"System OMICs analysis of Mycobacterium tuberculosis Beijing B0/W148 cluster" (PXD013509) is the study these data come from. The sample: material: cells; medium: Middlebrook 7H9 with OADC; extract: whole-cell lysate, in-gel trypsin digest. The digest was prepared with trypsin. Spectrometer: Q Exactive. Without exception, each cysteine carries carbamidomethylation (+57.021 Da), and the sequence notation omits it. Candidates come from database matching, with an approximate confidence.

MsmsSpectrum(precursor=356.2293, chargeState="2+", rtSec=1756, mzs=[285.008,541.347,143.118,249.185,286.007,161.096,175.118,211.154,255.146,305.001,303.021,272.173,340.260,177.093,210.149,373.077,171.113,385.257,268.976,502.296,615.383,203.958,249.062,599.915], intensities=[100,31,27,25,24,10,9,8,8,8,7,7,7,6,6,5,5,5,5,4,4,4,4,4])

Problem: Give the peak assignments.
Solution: 175.12: y1 +R; 272.17: y2 +P; 385.26: y3 +I; 541.35: y5 +GV; 171.11: b2 +GL; 255.15: y2-NH3; 143.12: a2

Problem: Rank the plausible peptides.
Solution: GLGVIPR
Match confidence: very high, 99%
Close rivals: none found

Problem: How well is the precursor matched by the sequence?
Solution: Expected m/z 356.2292; deviation +0.2 ppm.

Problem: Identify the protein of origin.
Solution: Oxidoreductase (ubiF, A0A045JSM5), residues 258 to 264; it is shared, with other genes numbering 2.

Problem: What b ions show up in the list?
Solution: b2.